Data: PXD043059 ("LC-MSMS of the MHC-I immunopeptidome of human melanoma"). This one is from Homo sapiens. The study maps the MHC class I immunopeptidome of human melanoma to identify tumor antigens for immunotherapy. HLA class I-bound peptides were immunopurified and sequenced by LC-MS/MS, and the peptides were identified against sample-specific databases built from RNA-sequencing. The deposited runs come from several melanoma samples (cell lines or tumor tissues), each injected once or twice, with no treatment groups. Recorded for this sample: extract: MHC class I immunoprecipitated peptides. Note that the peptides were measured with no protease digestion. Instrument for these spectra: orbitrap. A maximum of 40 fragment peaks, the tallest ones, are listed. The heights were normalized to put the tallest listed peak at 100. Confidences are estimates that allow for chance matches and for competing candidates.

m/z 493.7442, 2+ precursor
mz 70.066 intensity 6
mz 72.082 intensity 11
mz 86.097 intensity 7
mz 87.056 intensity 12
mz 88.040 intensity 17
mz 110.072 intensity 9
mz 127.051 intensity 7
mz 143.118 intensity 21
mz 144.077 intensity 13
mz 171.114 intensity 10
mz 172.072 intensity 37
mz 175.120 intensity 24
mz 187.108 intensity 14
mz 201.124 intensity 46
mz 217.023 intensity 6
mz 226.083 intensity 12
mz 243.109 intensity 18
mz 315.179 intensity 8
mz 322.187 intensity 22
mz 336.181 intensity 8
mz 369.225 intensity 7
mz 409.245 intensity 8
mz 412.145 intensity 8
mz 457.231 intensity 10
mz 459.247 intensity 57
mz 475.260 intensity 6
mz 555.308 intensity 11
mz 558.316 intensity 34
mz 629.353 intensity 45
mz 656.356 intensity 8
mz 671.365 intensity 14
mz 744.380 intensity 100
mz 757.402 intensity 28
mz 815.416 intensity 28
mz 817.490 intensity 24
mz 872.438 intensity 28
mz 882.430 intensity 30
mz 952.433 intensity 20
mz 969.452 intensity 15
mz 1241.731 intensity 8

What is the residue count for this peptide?
Residue count: 9.

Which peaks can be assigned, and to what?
{"72.082": "imm V", "87.056": "a1", "88.040": "imm D", "110.072": "imm H", "143.118": "int AV-CO", "144.077": "a2", "171.114": "int AV", "172.072": "b2", "175.120": "y1", "226.083": "b3-NH3", "243.109": "b3", "315.179": "y5++", "322.187": "y2", "412.145": "b5-NH3", "459.247": "y3", "558.316": "y4", "629.353": "y5", "744.380": "y6", "815.416": "y7", "872.438": "y8"}

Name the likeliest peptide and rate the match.
NGADAVHFR [99%]

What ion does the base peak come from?
The peak at m/z 744.380 is the ion y6, which here means the last 6 residues (DAVHFR), charge 1+.

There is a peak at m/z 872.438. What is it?
The peak at m/z 872.438 is assigned to y8, which represents the last 8 residues (GADAVHFR), charge 1+.